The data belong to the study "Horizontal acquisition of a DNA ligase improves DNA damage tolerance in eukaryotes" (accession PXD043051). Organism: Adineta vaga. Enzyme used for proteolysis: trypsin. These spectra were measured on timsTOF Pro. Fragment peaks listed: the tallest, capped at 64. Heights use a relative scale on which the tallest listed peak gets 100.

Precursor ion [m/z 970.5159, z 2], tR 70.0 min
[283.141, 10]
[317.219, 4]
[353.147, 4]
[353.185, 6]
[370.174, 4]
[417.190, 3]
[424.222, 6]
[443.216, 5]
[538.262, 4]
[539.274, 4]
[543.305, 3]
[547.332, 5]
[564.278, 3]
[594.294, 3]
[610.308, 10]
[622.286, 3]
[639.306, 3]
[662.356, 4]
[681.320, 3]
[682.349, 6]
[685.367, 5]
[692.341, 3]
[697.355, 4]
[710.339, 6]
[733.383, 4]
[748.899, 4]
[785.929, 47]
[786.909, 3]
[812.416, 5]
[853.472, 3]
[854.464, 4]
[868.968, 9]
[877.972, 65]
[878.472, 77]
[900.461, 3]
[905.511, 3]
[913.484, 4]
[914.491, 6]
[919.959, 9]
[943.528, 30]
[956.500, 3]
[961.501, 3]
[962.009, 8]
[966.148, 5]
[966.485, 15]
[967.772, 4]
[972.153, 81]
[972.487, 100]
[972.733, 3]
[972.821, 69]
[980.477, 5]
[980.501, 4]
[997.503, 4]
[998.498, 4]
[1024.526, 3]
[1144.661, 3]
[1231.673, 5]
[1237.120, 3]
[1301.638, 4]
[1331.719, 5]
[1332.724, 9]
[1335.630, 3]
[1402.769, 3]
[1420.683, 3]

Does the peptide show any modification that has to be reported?
None.

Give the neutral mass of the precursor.
The neutral mass is 1939.017 Da, from (m/z − 1.00728) × 2.

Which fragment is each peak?
- 283.141: b3
- 317.219: y3
- 353.147: b4-NH3
- 370.174: b4
- 424.222: int. PSPAA
- 538.262: b6
- 547.332: y5
- 662.356: y6
- 682.349: a8
- 692.341: b8-H2O
- 710.339: b8
- 733.383: y7
- 785.929: y16++
- 868.968: y18-H2O++
- 877.972: y18++
- 878.472: y18++ iso1
- 913.484: y19++
- 943.528: y9
- 961.501: precursor-H2O++
- 962.009: precursor-NH3++
- 980.477: b11-NH3
- 997.503: b11
- 998.498: b11 iso1
- 1331.719: y13
- 1402.769: y14

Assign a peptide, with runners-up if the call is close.
NAPSPAATSSLPIADMVVAK (prob. 99%)

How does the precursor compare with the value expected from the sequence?
By calculation the m/z is 970.5115, which means an error of +4.5 ppm.

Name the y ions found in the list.
y3, y5, y6, y7, y9, y13, y14, y16, y18 and y19.

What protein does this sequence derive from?
L-2-hydroxyglutarate dehydrogenase, mitochondrial (IZO911_LOCUS18041, A0A814HEP1, Adineta steineri), residues 386 to 405 (other genes whose proteins hold it: 4).